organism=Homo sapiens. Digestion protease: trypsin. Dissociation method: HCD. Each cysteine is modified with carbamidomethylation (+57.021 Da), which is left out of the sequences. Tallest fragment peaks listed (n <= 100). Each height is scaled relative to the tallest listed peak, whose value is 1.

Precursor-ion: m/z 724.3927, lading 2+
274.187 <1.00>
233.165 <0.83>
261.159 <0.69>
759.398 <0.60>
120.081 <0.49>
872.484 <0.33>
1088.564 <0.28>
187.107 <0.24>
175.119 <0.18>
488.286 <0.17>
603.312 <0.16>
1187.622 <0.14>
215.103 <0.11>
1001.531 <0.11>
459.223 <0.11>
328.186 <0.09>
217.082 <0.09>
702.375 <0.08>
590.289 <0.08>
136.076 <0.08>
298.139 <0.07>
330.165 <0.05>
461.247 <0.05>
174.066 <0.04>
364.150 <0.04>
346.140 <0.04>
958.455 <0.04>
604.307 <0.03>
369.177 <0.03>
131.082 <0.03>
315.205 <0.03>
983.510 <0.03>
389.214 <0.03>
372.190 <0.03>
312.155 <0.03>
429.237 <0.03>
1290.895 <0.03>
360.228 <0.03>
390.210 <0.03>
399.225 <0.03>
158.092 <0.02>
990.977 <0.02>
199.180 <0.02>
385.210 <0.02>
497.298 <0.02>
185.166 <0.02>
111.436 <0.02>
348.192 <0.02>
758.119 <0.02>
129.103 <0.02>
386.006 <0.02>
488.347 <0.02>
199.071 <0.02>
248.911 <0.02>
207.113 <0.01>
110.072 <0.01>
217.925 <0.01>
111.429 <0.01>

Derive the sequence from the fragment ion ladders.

Precursor: m/z 724.3927; charge: 2+; neutral mass: 1446.771 Da.

The y ions, taken from the C-terminus, build up from water plus a proton (19.018):
y1 175.119: +156.101 = R
y2 274.187: +99.068 = V
y3 389.214: +115.027 = D
y4 488.286: +99.072 = V
y5 603.312: +115.026 = D
y6 702.375: +99.063 = V
y7 759.398: +57.023 = G
y8 872.484: +113.086 = L/I
y9 1001.531: +129.047 = E
y10 1088.564: +87.033 = S
y11 1187.622: +99.058 = V
Last y -> MH+ (whole peptide): 260.16 = a gap that fits F + L/I (order open)

Series: b; read from: N-terminus; start: a proton (1.007):
b2 261.159: +260.152 = a gap that fits F + L/I (order open)
b3 360.228: +99.069 = V

Reading, N- to C-terminus: [260.152 Da]VSELGVDVDVR (unresolved stretches are given as masses). L stands for leucine or isoleucine, which have the same mass.

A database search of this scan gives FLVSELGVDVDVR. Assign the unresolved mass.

260.152 = FL (calculated 260.152)
The whole peptide comes to 1446.772 Da, against 1446.771 measured.

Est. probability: 99%
Peak identities: {"120.081": "F immonium", "158.092": "y(1)-17", "175.119": "y(1)", "187.107": "internal-VS", "199.071": "internal-SE-18", "215.103": "internal-VD", "217.082": "internal-SE", "233.165": "a(2)", "261.159": "b(2)", "274.187": "y(2)", "312.155": "internal-SEL-18", "330.165": "internal-SEL", "360.228": "b(3)", "372.190": "y(3)-17", "385.210": "internal-LGVD", "389.214": "y(3)", "399.225": "internal-ELGV", "429.237": "internal-LVSE", "488.286": "y(4)", "603.312": "y(5)", "702.375": "y(6)", "759.398": "y(7)", "872.484": "y(8)", "983.510": "y(9)-18", "1001.531": "y(9)", "1088.564": "y(10)", "1187.622": "y(11)"}